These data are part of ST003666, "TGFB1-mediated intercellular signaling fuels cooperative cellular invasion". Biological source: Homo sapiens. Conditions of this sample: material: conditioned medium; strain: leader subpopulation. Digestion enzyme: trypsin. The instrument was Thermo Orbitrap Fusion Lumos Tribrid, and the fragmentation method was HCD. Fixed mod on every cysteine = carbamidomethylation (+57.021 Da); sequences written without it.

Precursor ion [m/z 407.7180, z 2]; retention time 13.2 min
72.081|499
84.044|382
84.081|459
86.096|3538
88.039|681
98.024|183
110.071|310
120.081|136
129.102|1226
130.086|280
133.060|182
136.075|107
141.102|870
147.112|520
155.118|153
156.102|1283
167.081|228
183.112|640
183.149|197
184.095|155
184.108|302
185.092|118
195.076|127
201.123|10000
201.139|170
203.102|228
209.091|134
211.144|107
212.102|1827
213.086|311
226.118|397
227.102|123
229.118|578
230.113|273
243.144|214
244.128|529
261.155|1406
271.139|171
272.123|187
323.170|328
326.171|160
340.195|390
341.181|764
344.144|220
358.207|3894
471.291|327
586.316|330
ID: DIDLPNK
How sure: almost certain
Modifications: none | Formula: C35H59N9O13 | Precursor mass error: -2.2 ppm | Cleavages seen: 5 of 6 | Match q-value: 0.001 | Observed mass: 813.421 Da | Cleavage: one end was not made by the enzyme | Stretches of unproven order: D1-I2
Interpreted peaks:
- y1, 147.112
- y2, 261.155
- y3, 358.207
- y4, 471.291
- y5, 586.316
- b2, 229.118
- b3, 344.144
- y1-H2O, 129.102
- y1-NH3, 130.086
- y2-H2O, 243.144
- y2-NH3, 244.128
- y3-H2O, 340.195
- y3-NH3, 341.181
- a1, 88.039
- a2, 201.123
- int LP-CO, 183.149
- int PN-CO, 184.108
- int LP, 211.144
- int PN, 212.102
- int DLP, 326.171
- Imm-K-NH3, 84.081
- Imm-L/I, 86.096